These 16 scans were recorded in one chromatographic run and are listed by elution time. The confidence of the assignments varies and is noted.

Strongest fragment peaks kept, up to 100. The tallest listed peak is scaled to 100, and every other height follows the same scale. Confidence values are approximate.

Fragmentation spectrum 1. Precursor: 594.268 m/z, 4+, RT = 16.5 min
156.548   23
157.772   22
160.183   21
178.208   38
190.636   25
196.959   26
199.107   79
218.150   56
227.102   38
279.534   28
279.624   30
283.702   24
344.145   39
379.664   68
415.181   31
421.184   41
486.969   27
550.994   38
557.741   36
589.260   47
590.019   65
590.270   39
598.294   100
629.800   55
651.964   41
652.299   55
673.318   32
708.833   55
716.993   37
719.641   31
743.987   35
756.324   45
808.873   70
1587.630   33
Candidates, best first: {"[+26.0157]-EAGHHEAAEASHEEHKGGEHAK": 0.90}
Mods: an acetaldehyde adduct on the N-terminus | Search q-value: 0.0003 | Observed mass: 2373.043 Da
Peak identities:
- 598.294: y6
- 199.107: a2
- 808.873: y15^2
- 379.664: b7^2
- 218.150: y2
- 652.299: y18^3 M+1
- 708.833: y13^2
- 629.800: y11^2
- 651.964: y18^3
- 421.184: b4
- 344.145: b6^2
- 227.102: b2
- 673.318: y12^2
- 719.641: b20^3
- 415.181: b8^2
- 279.624: b5^2

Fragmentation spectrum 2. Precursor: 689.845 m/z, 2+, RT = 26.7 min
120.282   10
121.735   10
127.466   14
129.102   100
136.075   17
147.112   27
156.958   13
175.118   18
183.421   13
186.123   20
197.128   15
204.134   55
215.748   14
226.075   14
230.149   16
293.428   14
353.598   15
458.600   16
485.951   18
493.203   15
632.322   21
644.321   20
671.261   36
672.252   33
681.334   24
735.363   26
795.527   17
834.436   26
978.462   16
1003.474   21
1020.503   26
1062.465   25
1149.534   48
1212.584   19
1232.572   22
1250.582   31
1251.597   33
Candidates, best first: {"KTEADVYN[-17.0265]SALGK": 0.70}
Observed mass: 1377.675 Da
Peak identities:
- 129.102: y1-H2O
- 204.134: y2
- 1149.534: y11
- 1250.582: y12
- 147.112: y1
- 834.436: y8
- 735.363: y7
- 1020.503: y10
- 1062.465: b10
- 681.334: precursor-NH3^2
- 1232.572: b12
- 1003.474: y10-NH3
- 644.321: b6
- 186.123: y2-H2O
- 136.075: imm Y
- 230.149: b2

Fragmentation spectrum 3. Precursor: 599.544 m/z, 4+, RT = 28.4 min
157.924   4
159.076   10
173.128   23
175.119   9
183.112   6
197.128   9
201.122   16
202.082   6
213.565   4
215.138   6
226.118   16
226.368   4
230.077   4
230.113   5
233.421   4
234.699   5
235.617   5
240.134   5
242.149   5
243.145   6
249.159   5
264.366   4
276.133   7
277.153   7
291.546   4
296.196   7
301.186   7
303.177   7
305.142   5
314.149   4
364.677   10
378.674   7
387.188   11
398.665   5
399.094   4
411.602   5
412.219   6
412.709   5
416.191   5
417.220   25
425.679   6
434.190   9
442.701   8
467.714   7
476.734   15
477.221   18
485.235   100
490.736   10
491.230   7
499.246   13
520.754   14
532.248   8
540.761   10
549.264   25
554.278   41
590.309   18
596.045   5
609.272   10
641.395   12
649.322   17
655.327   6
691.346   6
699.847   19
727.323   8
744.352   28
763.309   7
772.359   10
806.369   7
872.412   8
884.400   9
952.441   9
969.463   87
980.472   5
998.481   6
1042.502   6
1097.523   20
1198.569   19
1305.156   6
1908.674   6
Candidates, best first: {"NDKHNFQLTVTGAPQW[+3.9949]HNQR": 0.90}
Mods: oxidation to kynurenine on W16 | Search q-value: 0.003 | Observed mass: 2394.147 Da
Peak identities:
- 485.235: y7^2
- 969.463: y7
- 554.278: y4
- 744.352: y5
- 417.220: y3
- 549.264: y9^2
- 173.128: int. TV-CO
- 1097.523: y9
- 699.847: y12^2
- 1198.569: y10
- 477.221: b4-H2O
- 649.322: y11^2
- 201.122: int. TV
- 226.118: int. PQ
- 520.754: y8^2
- 499.246: b8^2
- 540.761: b9-H2O^2
- 609.272: b5
- 159.076: int. TG
- 490.736: b8-NH3^2
- 197.128: int. LT-H2O
- 884.400: b7
- 175.119: y1
- 952.441: y7-NH3
- 434.190: b7-NH3^2
- 872.412: y6
- 727.323: y5-NH3
- 442.701: b7^2
- 378.674: b6^2
- 276.133: int. FQ
- 303.177: y2
- 215.138: int. LT
- 202.082: a2
- 183.112: int. TV-H2O
- 305.142: b5^2
- 416.191: int. PQW[+3.9949]
- 230.113: int. TGA
- 242.149: int. QL
- 230.077: b2

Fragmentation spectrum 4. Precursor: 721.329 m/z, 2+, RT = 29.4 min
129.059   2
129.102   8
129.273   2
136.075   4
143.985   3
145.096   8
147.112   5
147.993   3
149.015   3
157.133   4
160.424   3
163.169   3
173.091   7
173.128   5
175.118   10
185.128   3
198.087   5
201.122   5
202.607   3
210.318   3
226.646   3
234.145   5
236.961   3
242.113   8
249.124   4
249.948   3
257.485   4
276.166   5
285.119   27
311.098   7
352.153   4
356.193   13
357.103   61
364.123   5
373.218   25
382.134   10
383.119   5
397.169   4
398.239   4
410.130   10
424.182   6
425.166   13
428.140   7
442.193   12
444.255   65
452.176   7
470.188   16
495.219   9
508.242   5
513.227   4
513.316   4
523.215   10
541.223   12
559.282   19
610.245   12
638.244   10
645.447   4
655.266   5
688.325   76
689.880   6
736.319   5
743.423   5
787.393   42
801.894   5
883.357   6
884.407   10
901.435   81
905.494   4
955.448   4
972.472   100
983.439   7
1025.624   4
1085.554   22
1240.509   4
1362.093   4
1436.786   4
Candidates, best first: {"SD[-18.0106]GDLANVEDAPTR": 0.30, "SDGD[-18.0106]LANVEDAPTR": 0.30, "S[-18.0106]DGDLANVEDAPTR": 0.25}
The site of the modification is ambiguous.
Observed mass: 1440.643 Da
Peak identities (top candidate):
- 972.472: y9
- 901.435: y8
- 688.325: y6
- 444.255: y4
- 357.103: b4
- 787.393: y7
- 373.218: y3
- 1085.554: y10
- 559.282: y5
- 470.188: b5
- 356.193: y3-NH3
- 442.193: a5
- 541.223: b6
- 175.118: y1
- 884.407: y8-NH3
- 523.215: b6-H2O
- 638.244: b7-NH3
- 452.176: b5-H2O
- 655.266: b7
- 736.319: b8-H2O
- 276.166: y2
- 955.448: y9-NH3
- 157.133: int. LA-CO
- 513.227: a6
- 398.239: int. LANV
- 185.128: int. LA

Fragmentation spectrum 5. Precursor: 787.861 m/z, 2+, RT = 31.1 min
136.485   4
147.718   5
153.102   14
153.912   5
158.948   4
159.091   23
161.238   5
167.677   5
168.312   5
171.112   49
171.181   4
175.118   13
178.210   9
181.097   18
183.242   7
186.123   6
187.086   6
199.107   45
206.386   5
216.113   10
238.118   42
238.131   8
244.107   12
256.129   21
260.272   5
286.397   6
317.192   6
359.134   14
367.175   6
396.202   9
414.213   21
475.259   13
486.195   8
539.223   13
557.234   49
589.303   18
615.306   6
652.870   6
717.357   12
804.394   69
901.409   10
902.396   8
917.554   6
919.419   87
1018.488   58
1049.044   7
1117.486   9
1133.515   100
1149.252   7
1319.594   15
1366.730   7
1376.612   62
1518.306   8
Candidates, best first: {"[+26.0157]-ATGWDVDSQNGTAAR": 0.80}
Observed mass: 1573.707 Da
Peak identities:
- 1133.515: y11
- 919.419: y9
- 804.394: y8
- 1376.612: y13
- 1018.488: y10
- 557.234: b5
- 171.112: a2
- 199.107: b2
- 238.118: b3-H2O
- 159.091: imm W
- 256.129: b3
- 181.097: b2-H2O
- 589.303: y6
- 1319.594: y12
- 359.134: int. GWD
- 175.118: y1
- 539.223: b5-H2O
- 475.259: y5
- 717.357: y7
- 244.107: int. GW
- 901.409: y9-H2O
- 216.113: int. GW-CO
- 902.396: y9-NH3
- 317.192: y3

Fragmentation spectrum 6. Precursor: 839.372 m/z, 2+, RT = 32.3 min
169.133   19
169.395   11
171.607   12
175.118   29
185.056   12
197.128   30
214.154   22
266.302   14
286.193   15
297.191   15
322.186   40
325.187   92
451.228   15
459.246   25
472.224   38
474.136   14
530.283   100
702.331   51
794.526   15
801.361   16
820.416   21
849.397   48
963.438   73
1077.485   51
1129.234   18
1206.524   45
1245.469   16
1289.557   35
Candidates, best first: {"[+26.0157]-IGQM[+15.9949]ENNFGDAHFR": 0.90}
Mods: an acetaldehyde adduct on the N-terminus and oxidation on M4 | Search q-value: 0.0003 | Observed mass: 1676.729 Da
Peak identities:
- 530.283: y4
- 325.187: b3
- 963.438: y8
- 1077.485: y9
- 702.331: y6
- 849.397: y7
- 1206.524: y10
- 322.186: y2
- 472.224: b4
- 1289.557: y11-CH4SO
- 197.128: b2
- 175.118: y1
- 459.246: y3
- 169.133: a2
- 297.191: a3

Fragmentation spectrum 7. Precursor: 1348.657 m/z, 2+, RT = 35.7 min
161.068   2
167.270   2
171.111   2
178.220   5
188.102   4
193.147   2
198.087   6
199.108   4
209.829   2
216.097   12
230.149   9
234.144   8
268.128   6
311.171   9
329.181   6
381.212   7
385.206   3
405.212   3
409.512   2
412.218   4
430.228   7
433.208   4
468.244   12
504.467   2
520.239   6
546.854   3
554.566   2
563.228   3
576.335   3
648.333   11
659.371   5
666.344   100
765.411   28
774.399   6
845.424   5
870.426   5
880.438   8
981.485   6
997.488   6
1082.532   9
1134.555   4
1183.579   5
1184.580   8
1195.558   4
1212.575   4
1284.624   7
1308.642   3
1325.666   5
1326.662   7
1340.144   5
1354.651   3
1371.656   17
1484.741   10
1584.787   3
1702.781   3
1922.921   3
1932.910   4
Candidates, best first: {"NTITKTDAD[-18.0106]GNVISTTTTDVPTSFSK": 0.85}
Mods: dehydration on D9 | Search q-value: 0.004 | Observed mass: 2695.299 Da
Peak identities:
- 666.344: y6
- 765.411: y7
- 1371.656: y13
- 468.244: y4
- 216.097: b2
- 648.333: y6-H2O
- 1484.741: y14
- 1082.532: y10
- 230.149: int. TK
- 311.171: b3-H2O
- 1184.580: y23^2
- 880.438: y8
- 234.144: y2
- 381.212: y3
- 1284.624: y12
- 430.228: b4
- 1326.662: b13 M+1
- 198.087: b2-H2O
- 774.399: b7
- 520.239: int. PTSFS
- 329.181: b3
- 981.485: y9
- 1325.666: b13
- 659.371: b6
- 1183.579: y11
- 1340.144: precursor-NH3^2
- 1195.558: b12-NH3
- 188.102: a2
- 412.218: b4-H2O
- 433.208: int. PTSF
- 1212.575: b12
- 199.108: int. PT
- 1922.921: y19
- 1308.642: b13-NH3
- 385.206: int. VPTS
- 171.111: int. PT-CO

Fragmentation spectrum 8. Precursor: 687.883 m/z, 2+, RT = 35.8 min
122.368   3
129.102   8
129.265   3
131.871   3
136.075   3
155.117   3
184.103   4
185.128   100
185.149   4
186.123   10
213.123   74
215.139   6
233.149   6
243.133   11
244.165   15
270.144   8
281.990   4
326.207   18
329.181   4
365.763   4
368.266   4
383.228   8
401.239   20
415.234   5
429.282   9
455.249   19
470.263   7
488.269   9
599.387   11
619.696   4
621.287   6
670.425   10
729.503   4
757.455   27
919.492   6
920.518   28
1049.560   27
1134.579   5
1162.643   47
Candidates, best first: {"[+26.0157]-SVLEYSAGLGKPK": 0.75}
Observed mass: 1373.751 Da
Peak identities:
- 185.128: a2
- 213.123: b2
- 1162.643: y11
- 920.518: y9
- 757.455: y8
- 1049.560: y10
- 455.249: b4
- 326.207: b3
- 244.165: y2
- 243.133: int. LE
- 599.387: y6
- 670.425: y7
- 186.123: int. GK
- 429.282: y4
- 129.102: y1-H2O
- 215.139: int. LE-CO
- 329.181: int. SAGL
- 136.075: imm Y

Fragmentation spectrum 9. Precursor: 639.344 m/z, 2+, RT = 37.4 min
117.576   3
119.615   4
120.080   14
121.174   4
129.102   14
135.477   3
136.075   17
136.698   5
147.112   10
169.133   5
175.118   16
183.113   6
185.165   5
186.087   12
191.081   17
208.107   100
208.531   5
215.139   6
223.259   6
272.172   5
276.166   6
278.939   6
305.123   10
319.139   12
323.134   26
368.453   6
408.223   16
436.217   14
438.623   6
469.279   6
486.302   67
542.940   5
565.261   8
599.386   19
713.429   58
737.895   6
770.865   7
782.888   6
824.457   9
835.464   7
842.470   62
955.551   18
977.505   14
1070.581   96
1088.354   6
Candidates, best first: no confident match
Observed mass: 1276.673 Da

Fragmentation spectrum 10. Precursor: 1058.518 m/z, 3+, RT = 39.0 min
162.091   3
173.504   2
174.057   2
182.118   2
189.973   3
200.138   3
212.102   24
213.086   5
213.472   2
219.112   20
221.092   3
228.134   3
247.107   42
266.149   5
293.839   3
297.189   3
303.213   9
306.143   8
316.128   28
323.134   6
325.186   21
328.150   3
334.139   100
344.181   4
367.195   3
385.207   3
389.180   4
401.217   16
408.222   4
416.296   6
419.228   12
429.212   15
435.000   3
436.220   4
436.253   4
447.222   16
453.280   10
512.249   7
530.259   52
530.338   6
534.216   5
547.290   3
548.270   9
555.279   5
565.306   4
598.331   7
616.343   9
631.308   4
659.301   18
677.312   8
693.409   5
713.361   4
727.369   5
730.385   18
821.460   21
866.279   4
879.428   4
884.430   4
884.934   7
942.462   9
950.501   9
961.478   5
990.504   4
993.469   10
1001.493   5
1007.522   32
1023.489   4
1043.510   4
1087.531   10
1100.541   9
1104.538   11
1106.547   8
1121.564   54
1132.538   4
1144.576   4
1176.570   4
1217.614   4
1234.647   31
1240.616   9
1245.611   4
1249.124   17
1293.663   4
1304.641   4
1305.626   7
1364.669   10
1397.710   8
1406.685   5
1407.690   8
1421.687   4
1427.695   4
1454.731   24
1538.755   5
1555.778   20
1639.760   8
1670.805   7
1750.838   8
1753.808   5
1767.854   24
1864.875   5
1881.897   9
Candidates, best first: {"[+26.0157]-YGSLTEPNIKYNPDTGYLNGEQYNIRK": 0.90}
Mods: an acetaldehyde adduct on the N-terminus | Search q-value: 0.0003 | Observed mass: 3172.532 Da
Peak identities:
- 334.139: b3
- 1121.564: y9
- 530.259: b5-H2O
- 247.107: b2
- 1007.522: y8
- 1234.647: y10
- 316.128: b3-H2O
- 1454.731: y12
- 212.102: int. PN
- 1767.854: y15
- 821.460: y6
- 325.186: int. PNI
- 1555.778: y13
- 219.112: a2
- 659.301: b6-H2O
- 730.385: int. PNIKYN
- 1249.124: y21^2
- 447.222: b4
- 429.212: b4-H2O
- 419.228: a4
- 1104.538: y9-NH3
- 453.280: int. PNIK
- 1240.616: y21-NH3^2
- 303.213: y2
- 548.270: b5
- 950.501: y7
- 616.343: int. PNIKY
- 1881.897: y16
- 677.312: b6
- 1397.710: y11
- 1407.690: b12 M+1
- 1750.838: y15-NH3
- 306.143: a3
- 1670.805: y14
- 884.934: y15^2 M+1
- 416.296: y3
- 530.338: y4
- 1406.685: b12
- 213.086: int. PD
- 1538.755: y13-NH3
- 1864.875: y16-NH3
- 1001.493: b9
- 534.216: int. PDTGY
- 1217.614: y10-NH3
- 990.504: y8-NH3
- 1304.641: y22-H2O^2
- 344.181: int. LTE
- 884.430: y15^2
- 162.091: a1
- 228.134: int. NI
- 200.138: y3-NH3^2
- 221.092: int. GY
- 328.150: int. TEP

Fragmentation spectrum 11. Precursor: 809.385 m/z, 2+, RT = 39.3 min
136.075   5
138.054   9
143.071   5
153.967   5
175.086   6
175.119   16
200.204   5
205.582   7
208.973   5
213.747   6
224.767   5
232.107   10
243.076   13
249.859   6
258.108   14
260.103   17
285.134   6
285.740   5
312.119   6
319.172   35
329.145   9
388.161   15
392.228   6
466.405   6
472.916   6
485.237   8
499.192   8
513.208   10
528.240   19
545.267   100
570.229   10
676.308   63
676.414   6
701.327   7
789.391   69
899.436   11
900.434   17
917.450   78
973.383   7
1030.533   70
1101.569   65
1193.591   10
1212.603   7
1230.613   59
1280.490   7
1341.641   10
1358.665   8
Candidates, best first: {"GW[+15.9949]QEALQLMPEGSR": 0.75}
Observed mass: 1616.755 Da
Peak identities:
- 545.267: y5
- 917.450: y8
- 1030.533: y9
- 789.391: y7
- 1101.569: y10
- 676.308: y6
- 1230.613: y11
- 319.172: y3
- 528.240: y5-NH3
- 260.103: b2
- 175.119: y1
- 388.161: b3
- 258.108: int. QE
- 899.436: y8-H2O
- 570.229: b5-H2O
- 232.107: a2
- 1341.641: y12-NH3
- 329.145: int. QEA
- 1358.665: y12
- 499.192: b4-H2O
- 701.327: b6
- 1212.603: y11-H2O

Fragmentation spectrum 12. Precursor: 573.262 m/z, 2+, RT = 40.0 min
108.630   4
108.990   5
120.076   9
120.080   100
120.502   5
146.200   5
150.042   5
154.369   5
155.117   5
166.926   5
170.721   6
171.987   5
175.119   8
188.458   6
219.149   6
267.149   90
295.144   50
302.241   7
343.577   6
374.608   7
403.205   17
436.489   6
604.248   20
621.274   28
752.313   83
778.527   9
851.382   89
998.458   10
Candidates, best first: {"FFVMW[+31.9898]GGNR": 0.90}
Mods: dioxidation on W5 | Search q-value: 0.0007 | Observed mass: 1144.509 Da
Peak identities:
- 120.080: imm F
- 267.149: a2
- 851.382: y7
- 752.313: y6
- 295.144: b2
- 621.274: y5
- 604.248: y5-NH3
- 403.205: y4
- 998.458: y8
- 175.119: y1

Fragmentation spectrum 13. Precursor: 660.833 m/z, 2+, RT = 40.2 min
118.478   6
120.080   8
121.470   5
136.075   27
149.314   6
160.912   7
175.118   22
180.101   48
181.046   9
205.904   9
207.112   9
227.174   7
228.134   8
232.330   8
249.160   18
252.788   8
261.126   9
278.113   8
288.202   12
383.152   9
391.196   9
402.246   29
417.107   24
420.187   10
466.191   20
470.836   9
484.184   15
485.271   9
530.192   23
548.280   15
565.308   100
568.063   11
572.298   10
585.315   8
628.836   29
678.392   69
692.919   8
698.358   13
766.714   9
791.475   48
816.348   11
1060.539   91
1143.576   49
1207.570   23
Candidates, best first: {"LM[+15.9949]D[-18.0106]GDLIYNLR": 0.45, "LM[+15.9949]DGD[-18.0106]LIYNLR": 0.45}
The site of the modification is ambiguous.
Observed mass: 1319.651 Da
Peak identities (top candidate):
- 565.308: y4
- 1060.539: y9
- 678.392: y5
- 1143.576: y10-CH4SO
- 791.475: y6
- 402.246: y3
- 628.836: precursor-CH4SO^2
- 136.075: imm Y
- 417.107: int. M[+15.9949]D[-18.0106]GD
- 530.192: b5
- 1207.570: y10
- 175.118: y1
- 466.191: b5-CH4SO
- 548.280: y4-NH3
- 288.202: y2
- 391.196: int. IYN
- 261.126: b2
- 228.134: int. NL
- 278.113: int. YN
- 227.174: int. LI

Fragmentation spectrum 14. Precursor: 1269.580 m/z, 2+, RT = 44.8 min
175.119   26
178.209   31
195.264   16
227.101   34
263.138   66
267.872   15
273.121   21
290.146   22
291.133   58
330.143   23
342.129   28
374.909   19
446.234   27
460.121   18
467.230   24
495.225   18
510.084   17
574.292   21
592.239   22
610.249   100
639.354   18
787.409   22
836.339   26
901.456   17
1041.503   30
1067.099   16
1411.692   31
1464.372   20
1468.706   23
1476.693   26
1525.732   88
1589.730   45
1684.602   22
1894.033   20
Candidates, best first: {"[+26.0157]-YTGFDPEIGGPTTAGM[+15.9949]NNVQGVDR": 0.35}
Observed mass: 2537.145 Da
Peak identities:
- 610.249: b5
- 1525.732: y16-CH4SO
- 263.138: a2
- 291.133: b2
- 1589.730: y16
- 227.101: int. PE
- 1411.692: y14-CH4SO
- 1041.503: y10-CH4SO
- 342.129: int. DPE
- 446.234: y4
- 175.119: y1
- 836.339: b7
- 467.230: a4
- 1468.706: y15-CH4SO
- 330.143: b3-H2O
- 592.239: b5-H2O
- 787.409: y7
- 290.146: y2
- 273.121: b2-H2O
- 574.292: y5
- 495.225: b4
- 901.456: y8

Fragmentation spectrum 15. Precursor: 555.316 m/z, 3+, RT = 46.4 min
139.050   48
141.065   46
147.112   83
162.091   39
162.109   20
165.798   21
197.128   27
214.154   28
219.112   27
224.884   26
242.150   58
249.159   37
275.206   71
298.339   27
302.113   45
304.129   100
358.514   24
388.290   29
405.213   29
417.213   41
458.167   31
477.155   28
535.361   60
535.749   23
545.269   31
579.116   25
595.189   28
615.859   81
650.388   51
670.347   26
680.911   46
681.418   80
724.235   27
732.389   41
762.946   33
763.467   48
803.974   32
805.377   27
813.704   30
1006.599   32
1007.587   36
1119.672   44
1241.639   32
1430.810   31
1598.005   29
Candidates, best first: {"[+26.0157]-GGYLQIDKLDFIKK": 0.90}
Mods: an acetaldehyde adduct on the N-terminus | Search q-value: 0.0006 | Observed mass: 1662.926 Da
Peak identities:
- 304.129: b3
- 147.112: y1
- 615.859: y10-NH3^2
- 275.206: y2
- 535.361: y4
- 242.150: int. LQ
- 650.388: y5
- 763.467: y6
- 141.065: b2
- 680.911: y11^2
- 1119.672: y9
- 417.213: b4
- 545.269: b5
- 388.290: y3
- 405.213: int. YLQ
- 214.154: int. LQ-CO

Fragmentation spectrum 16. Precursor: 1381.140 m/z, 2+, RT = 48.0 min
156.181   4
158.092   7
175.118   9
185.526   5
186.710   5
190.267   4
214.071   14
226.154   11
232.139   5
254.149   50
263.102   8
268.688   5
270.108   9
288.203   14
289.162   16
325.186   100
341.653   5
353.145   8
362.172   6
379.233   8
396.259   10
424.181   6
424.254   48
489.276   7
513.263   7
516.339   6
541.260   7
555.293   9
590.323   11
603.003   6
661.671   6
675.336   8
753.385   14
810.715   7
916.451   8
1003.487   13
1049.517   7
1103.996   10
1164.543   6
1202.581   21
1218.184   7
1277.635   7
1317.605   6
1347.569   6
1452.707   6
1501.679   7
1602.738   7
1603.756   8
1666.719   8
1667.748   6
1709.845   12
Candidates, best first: {"[+26.0157]-INAVMPDGTAVTTM[+15.9949]DAQSYYTTVGGR": 0.90}
Mods: an acetaldehyde adduct on the N-terminus and oxidation on M14 | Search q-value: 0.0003 | Observed mass: 2760.265 Da
Peak identities:
- 325.186: b3
- 254.149: b2
- 424.254: b4
- 1202.581: y11
- 289.162: y3
- 753.385: y7
- 1003.487: y9
- 226.154: a2
- 590.323: y6
- 1103.996: y21^2
- 396.259: a4
- 555.293: b5
- 175.118: y1
- 270.108: int. PDG
- 916.451: y8
- 1666.719: y15
- 158.092: y1-NH3
- 541.260: int. PDGTAV
- 489.276: y5
- 1501.679: y14-CH4SO
- 1602.738: y15-CH4SO
- 1317.605: y12
- 232.139: y2

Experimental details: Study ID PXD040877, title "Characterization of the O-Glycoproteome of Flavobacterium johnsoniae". Sample organism: Flavobacterium johnsoniae UW101. Experimental condition: strain: UW101; extract: SDS-PAGE gel bands, trypsin digest. Protease for the digest: trypsin. Data were collected on Orbitrap Fusion Lumos.